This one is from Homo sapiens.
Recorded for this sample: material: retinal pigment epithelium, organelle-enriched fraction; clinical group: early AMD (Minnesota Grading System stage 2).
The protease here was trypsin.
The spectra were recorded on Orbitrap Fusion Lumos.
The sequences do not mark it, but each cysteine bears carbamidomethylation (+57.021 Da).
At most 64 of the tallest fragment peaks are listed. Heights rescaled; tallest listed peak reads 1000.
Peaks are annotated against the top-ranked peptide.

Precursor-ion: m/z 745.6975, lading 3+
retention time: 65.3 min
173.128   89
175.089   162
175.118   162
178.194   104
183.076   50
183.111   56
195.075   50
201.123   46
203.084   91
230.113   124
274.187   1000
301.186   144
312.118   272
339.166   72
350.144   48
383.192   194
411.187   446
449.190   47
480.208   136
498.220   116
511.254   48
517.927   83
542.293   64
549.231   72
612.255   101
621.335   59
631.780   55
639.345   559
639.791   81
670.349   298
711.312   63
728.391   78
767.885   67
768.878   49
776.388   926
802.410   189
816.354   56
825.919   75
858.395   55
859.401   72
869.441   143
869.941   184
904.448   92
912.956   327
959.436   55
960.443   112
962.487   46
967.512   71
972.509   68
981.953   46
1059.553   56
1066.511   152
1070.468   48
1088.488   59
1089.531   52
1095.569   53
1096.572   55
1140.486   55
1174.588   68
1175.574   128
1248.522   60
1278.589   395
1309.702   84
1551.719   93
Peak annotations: 175.118: y_1, 183.076: b_2, 274.187: y_2, 312.118: b_3, 350.144: int. PDH, 383.192: a_4, 411.187: b_4, 480.208: b_5-H2O, 498.220: b_5, 670.349: y_11^2, 776.388: y_13^2, 825.919: y_14^2, 869.441: y_15^2, 869.941: y_15^2+i, 904.448: y_16-NH3^2, 912.956: y_16^2, 962.487: y_17^2
Call: (-17.03)-QAEVSSVPDHLTSCVRPDVR (secure, 99%)
PTMs: cyclisation to pyroglutamate on the N-terminus
Elemental formula: C93H151N29O33S
Theoretical neutral mass: 2234.0750 Da
Precursor error: -1.9 ppm
Neutral mass: 2234.071 Da
Order taken from the database: Q1-A2, P8-D9, H10-D18